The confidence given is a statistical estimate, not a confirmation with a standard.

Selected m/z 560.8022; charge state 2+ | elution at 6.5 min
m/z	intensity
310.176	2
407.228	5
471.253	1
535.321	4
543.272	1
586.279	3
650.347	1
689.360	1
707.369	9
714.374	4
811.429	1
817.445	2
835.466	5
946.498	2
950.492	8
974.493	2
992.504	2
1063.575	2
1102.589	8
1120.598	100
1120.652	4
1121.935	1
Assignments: 310.18 = y2, 407.23 = y3, 535.32 = y4, 650.35 = y5, 707.37 = y6, 835.47 = y7, 950.49 = y8, 1063.58 = y9, 471.25 = b5, 586.28 = b6, 714.37 = b7, 811.43 = b8, 974.49 = b9, 689.36 = y6-H2O, 817.45 = y7-H2O, 946.50 = a9, 1120.60 = parent
Proposed peptide: GLDKGDKPYK
Confidence: 99%
Modified residues: none
Formula: C50H81N13O16
Protein: Uncharacterized protein (Amuc_0435, B2UNG1)
Residues: 271-280
Organism: Akkermansia muciniphila

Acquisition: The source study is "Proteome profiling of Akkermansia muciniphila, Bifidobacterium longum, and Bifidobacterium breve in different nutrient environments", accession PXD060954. Material from Akkermansia muciniphila ATCC BAA-835 was analysed. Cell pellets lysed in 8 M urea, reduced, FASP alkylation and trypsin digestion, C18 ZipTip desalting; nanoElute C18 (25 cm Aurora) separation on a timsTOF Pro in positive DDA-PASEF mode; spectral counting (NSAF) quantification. The sample: strain: ATCC BAA-835; treatment: monoculture; medium: BHI base medium; material: cell pellet; time: 24 h. Proteolytic enzyme: trypsin. Spectra were acquired on timsTOF Pro.